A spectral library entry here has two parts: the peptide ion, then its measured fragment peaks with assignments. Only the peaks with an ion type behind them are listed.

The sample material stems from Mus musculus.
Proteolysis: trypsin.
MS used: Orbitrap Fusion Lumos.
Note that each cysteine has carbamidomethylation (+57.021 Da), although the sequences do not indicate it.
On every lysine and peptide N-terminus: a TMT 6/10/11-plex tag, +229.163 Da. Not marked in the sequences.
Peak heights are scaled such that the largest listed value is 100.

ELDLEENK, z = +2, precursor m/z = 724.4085
230.170	100	intact tag
331.218	18	a_1+
359.213	28	b_1+
376.276	28	y_1+
444.302	6	a_2+
472.294	6	b_2+
490.319	13	y_2+
587.324	50	b_3+
602.336	33	y_3-NH3+
748.401	7	y_4+
829.450	9	b_5+
861.490	6	y_5+
958.495	16	b_6+
1072.541	9	b_7+
1089.596	9	y_7+
Probability: 0.99

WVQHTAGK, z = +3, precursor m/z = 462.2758
221.104	12	internal HT-H2O
230.171	100	intact tag
239.114	6	internal HT
362.720	10	y_5-H2O++
376.277	29	y_1+
388.256	20	a_1+
390.722	5	b_4++
416.250	71	b_1+
432.241	5	b_5-H2O++
433.298	55	y_2+
487.324	12	a_2+
504.336	67	y_3+
515.319	75	b_2+
587.373	6	y_4-H2O+
605.383	38	y_4+
615.380	17	a_3+
643.378	81	b_3+
724.432	5	y_5-H2O+
Probability: 0.99

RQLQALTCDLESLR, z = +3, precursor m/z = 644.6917
175.119	36	y_1+
230.171	100	intact tag
375.236	17	y_3+
378.241	34	b_4++
413.759	17	b_5++
497.304	18	b_2-NH3+
617.363	35	y_5+
658.354	32	b_9++
658.856	33	b_9++ M+1
732.390	14	y_6+
738.447	16	b_4-NH3+
892.420	18	y_7+
993.468	19	y_8+
Probability: 0.99

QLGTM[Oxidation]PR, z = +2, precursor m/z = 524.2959
158.093	4	y_1-NH3+
175.119	7	y_1+
230.171	27	intact tag
255.146	22	y_2-NH3+
272.172	7	y_2+
330.235	9	a_1+
358.230	16	b_1+
443.319	7	a_2+
471.314	7	b_2+
492.297	100	prec-CH4SO++
513.279	6	y_5-CH4SO+
528.336	8	b_3+
601.389	8	a_4+
611.373	6	b_4-H2O+
626.364	9	y_6-CH4SO+
629.383	19	b_4+
712.421	10	b_5-CH4SO+
Probability: 0.99

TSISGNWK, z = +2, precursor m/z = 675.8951
230.171	100	intact tag
303.224	15	a_1+
331.219	23	b_1+
376.277	35	y_1+
390.256	9	a_2+
400.240	6	b_2-H2O+
418.251	34	b_2+
503.341	16	a_3+
531.335	17	b_3+
562.357	21	y_2+
618.368	12	b_4+
733.421	14	y_4+
761.438	9	a_6+
789.432	24	b_6+
820.453	27	y_5+
933.538	7	y_6+
947.517	9	a_7+
975.512	7	b_7+
1020.570	12	y_7+
Probability: 0.99

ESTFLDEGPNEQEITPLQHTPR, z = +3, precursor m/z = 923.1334
120.081	17	imm F
155.082	10	internal GP
175.119	19	y_1+
212.103	39	internal PN
230.171	24	intact tag
239.114	15	internal HT
245.077	11	internal DE
255.146	15	y_2-NH3+
272.172	40	y_2+
331.219	14	a_1+
339.203	21	internal PLQ
341.146	23	internal PNE
359.214	34	b_1+
373.220	16	y_3+
398.168	12	internal EGPN
446.246	23	b_2+
510.279	23	y_4+
519.299	17	a_3+
529.283	17	b_3-H2O+
547.294	69	b_3+
577.310	12	internal PLQHT
638.338	15	y_5+
666.368	37	a_4+
676.352	14	b_4-H2O+
694.362	100	b_4+
779.452	14	a_5+
807.447	54	b_5+
848.475	68	y_7+
949.523	34	y_8+
1023.521	12	a_7+
1051.516	49	b_7+
1062.607	30	y_9+
1090.528	12	b_8-H2O+
1108.537	38	b_8+
1191.650	20	y_10+
Probability: 0.99